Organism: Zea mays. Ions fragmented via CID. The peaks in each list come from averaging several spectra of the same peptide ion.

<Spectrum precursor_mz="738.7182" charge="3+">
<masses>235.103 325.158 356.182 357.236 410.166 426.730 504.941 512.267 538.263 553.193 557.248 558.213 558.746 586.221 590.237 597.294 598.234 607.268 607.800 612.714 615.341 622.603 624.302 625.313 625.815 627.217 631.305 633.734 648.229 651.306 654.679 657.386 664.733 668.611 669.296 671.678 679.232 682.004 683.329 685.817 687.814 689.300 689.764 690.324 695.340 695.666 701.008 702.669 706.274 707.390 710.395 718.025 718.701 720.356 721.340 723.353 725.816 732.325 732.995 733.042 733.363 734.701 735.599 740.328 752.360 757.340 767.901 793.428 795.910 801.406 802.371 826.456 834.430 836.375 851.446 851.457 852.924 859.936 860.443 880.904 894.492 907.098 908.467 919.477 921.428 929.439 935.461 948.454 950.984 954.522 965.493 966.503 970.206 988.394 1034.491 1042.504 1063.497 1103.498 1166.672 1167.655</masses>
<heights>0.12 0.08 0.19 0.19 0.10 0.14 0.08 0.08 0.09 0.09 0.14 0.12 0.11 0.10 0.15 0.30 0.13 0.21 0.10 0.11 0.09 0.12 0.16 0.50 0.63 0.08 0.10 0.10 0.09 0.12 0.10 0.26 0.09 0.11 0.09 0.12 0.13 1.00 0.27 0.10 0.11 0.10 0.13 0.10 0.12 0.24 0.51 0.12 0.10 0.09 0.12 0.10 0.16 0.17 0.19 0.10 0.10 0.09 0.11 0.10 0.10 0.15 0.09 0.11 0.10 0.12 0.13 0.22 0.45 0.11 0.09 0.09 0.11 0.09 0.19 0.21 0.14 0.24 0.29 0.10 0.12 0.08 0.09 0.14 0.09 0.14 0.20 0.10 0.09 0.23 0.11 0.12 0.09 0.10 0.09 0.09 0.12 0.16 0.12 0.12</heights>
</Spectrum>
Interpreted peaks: 357.236 is y(3) +PLK, 793.428 is y(7), 894.492 is y(8) +T, 512.267 is y(9)²⁺ +E, 625.313 is y(11)²⁺ +PE, 795.910 is y(14)²⁺ +IID, 859.936 is y(15)²⁺ +Q, 682.004 is y(18)³⁺ +PNN, 701.008 is y(19)³⁺ +G, 624.302 is b(6), 965.493 is b(9) +IID, 929.439 is b(17)²⁺, 1034.491 is b(19)²⁺ +PL, 851.446 is y(15)-NH3²⁺, 908.467 is y(16)-NH3²⁺, 1042.504 is y(19)-NH3²⁺, 607.268 is b(6)-NH3, 720.356 is b(7)-NH3, 948.454 is b(9)-NH3, 733.042 is prec-NH3³⁺, 356.182 is int. NQI, 625.815 is y(11)²⁺ M+1, 860.443 is y(15)²⁺ M+1, 966.503 is b(9) M+1
Top candidate: IGPNNQIIDPEETHEAVPLK
Certainty: 0.90
Alternatives: none close
PTMs: none; Theoretical neutral mass: 2213.1328 Da; Matched intensity: 39%; Order not fixed by the main ion series: P3-N5, I7-D9, P10-E11, H14-V17, P18-L19